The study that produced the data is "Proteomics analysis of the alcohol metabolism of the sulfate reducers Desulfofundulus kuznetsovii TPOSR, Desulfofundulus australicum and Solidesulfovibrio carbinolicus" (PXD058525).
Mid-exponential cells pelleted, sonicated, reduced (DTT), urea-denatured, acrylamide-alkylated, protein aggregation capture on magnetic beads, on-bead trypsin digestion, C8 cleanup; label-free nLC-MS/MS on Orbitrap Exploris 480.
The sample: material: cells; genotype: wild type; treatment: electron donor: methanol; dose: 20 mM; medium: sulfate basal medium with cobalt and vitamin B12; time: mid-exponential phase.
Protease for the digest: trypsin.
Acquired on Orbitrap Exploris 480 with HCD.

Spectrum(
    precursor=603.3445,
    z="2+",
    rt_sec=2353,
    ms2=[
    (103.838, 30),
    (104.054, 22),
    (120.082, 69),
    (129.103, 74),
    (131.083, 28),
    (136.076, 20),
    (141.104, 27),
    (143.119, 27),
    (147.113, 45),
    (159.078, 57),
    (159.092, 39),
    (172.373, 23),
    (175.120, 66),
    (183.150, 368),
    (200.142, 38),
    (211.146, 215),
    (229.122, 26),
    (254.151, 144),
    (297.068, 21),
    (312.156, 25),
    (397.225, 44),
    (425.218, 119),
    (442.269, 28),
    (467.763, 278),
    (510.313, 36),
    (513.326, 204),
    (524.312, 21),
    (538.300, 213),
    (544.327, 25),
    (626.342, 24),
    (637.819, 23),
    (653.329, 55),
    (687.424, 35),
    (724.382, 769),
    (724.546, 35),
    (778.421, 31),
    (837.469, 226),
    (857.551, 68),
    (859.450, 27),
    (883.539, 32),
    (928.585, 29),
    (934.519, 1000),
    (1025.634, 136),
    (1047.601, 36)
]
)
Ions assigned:
175.120 → y1
425.218 → y3
538.300 → y4
724.382 → y5
837.469 → y6
934.519 → y7
467.763 → y7(2+)
1047.601 → y8
524.312 → y8(2+)
159.078 → b2
254.151 → b3-18
131.083 → a2
183.150 → internal LP-28
211.146 → internal LP
397.225 → internal PIW
510.313 → internal LPIW
136.076 → imm Y
159.092 → imm W
Putative peptide: ASLPIWLSYR
Conf.: secure, 99%
Modified residues: none
Chemical formula: C58H88N14O14
Calculated mass: 1204.6604 Da
Backbone bonds with an ion: 7 of 9
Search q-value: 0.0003